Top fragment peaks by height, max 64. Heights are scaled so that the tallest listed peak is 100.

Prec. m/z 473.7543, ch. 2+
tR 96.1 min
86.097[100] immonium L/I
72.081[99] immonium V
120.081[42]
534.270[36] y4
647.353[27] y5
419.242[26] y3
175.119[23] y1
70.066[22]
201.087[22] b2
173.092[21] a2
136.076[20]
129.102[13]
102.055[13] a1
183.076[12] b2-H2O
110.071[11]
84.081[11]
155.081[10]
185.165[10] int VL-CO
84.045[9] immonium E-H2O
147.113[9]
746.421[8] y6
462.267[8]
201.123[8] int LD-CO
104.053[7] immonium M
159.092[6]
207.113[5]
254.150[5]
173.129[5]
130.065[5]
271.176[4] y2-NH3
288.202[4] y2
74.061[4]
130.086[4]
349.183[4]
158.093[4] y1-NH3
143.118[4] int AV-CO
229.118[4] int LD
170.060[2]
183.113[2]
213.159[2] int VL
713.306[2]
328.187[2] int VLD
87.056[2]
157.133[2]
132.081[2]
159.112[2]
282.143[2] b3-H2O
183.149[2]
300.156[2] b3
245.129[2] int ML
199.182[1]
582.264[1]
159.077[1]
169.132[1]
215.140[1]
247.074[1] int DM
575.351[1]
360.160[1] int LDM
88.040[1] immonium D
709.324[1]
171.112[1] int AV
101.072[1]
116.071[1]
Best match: EAVLDMLR
Reliability: 99%
Lower-ranked matches: none in contention
PTMs: none
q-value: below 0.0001
Observed mass: 945.494 Da
Order taken from the database: E1-A2

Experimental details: Taxon: Glycine max. The sample: material: leaf; setting: growth chamber, vermiculite; time: 28 days after planting. The proteins had been digested by trypsin. Source instrument: Q Exactive HF.